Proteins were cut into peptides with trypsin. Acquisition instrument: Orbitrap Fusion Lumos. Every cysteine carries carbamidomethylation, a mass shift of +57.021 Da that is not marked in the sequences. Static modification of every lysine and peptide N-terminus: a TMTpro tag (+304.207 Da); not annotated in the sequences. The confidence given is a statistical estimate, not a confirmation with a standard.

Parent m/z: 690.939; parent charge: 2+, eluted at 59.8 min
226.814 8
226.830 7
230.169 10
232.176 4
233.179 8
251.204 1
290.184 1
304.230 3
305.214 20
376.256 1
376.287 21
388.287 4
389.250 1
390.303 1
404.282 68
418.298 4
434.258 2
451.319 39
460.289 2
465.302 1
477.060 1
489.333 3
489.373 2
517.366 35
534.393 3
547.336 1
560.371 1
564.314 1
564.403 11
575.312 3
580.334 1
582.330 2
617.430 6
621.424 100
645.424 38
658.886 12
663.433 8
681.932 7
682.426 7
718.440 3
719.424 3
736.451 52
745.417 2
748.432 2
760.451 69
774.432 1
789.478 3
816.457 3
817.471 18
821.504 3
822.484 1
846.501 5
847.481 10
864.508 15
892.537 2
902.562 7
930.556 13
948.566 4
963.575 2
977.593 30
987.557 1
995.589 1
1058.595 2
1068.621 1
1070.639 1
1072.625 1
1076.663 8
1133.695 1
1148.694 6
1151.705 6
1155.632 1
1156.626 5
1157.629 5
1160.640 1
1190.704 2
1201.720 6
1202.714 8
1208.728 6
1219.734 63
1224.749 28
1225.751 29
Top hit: VLQN[Deamidated]GIK (0.99)
Modifications: deamidation on N4
Molecular formula: C50[13C]14H111N11[15N]4O17
Bond coverage: 6 of 6
From protein: Cytochrome c domain-containing protein (Bd0284, Q6MR17)
Measured neutral mass: 1379.863 Da
Identified fragments: 305.21 [intact tag], 376.29 [a1], 404.28 [b1], 451.32 [y1], 489.37 [a2], 517.37 [b2], 564.40 [y2], 617.43 [a3], 621.42 [y3], 645.42 [b3], 681.93 [prec-H2O^2+], 682.43 [prec-NH3^2+], 718.44 [y4-H2O], 719.42 [y4-NH3], 736.45 [y4], 760.45 [b4], 789.48 [a5], 817.47 [b5], 847.48 [y5-NH3], 864.51 [y5], 902.56 [a6], 930.56 [b6], 977.59 [y6]